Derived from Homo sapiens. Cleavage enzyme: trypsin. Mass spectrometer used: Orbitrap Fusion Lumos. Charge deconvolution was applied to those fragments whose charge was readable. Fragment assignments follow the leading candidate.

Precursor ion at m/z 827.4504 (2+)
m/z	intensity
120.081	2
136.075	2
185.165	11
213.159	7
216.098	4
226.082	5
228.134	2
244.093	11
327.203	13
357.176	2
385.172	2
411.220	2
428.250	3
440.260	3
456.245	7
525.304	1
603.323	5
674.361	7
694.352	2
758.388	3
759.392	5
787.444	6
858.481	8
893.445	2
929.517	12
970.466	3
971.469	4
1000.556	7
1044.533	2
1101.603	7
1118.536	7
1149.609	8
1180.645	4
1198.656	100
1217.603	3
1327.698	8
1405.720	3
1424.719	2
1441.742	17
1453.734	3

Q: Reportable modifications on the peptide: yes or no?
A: The answer is yes: a heavy SILAC label on K16.

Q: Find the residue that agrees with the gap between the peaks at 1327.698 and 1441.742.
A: A difference of 114.044 is observed; it matches asparagine (N), residue mass 114.043.

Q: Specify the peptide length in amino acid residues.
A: A total of 16 residues.

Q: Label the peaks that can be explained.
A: [(440.260, "y4"), (603.323, "y5 +Y"), (674.361, "y6 +A"), (787.444, "y7 +L"), (858.481, "y8 +A"), (929.517, "y9 +A"), (1000.556, "y10 +A"), (1101.603, "y11 +T"), (1198.656, "y12 +P"), (1327.698, "y13 +E"), (1441.742, "y14 +N"), (213.159, "b2 +VI"), (327.203, "b3 +N"), (456.245, "b4 +E"), (1180.645, "y12-H2O"), (1424.719, "y14-NH3"), (185.165, "a2"), (428.250, "a4"), (216.098, "NE-CO internal"), (226.082, "NE-H2O internal"), (228.134, "IN internal"), (244.093, "NE internal"), (357.176, "INE internal"), (525.304, "PTAAAL internal"), (136.075, "Y immonium")]

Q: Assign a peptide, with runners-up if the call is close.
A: VINEPTAAALAYGLDK(+8)
Reliability: very high
Could also be: n/a

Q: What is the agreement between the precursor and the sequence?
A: Theory gives m/z 827.4505; the error is then -0.1 ppm.

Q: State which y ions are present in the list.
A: y4, y5, y6, y7, y8, y9, y10, y11, y12, y13 and y14.

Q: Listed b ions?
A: b2, b3 and b4.

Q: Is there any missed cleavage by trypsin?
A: None.